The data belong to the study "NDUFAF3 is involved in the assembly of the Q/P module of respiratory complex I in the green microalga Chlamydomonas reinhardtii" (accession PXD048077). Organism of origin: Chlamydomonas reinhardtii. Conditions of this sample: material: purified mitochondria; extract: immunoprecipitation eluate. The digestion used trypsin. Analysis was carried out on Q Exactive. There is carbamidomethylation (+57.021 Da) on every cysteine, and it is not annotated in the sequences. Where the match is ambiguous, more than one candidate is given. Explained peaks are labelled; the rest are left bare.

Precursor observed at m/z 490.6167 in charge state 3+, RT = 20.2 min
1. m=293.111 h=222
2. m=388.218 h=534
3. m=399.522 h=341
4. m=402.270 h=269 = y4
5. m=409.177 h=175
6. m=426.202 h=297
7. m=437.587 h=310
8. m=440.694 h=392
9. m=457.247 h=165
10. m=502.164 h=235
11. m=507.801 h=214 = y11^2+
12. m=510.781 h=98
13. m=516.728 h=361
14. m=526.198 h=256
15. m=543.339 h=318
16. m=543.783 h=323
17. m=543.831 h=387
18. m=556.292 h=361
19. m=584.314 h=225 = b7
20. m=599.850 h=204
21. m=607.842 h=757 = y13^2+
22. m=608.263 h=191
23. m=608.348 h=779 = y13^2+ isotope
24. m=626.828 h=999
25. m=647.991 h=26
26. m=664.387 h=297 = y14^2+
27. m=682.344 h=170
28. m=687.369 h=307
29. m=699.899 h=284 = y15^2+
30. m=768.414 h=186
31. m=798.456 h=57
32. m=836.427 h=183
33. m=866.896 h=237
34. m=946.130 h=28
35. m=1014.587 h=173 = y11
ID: AAIEAAGGKAEVLAAK, probability 90%
Molecular formula: C64H112N18O21; Error: +2.3 ppm; Bond coverage: 6 of 15; Source protein: Large ribosomal subunit protein uL15/eL18 domain-containing protein (CHLRE_14g612450v5, A0A2K3CXF2); Organism: Chlamydomonas reinhardtii; Neutral mass: 1468.828 Da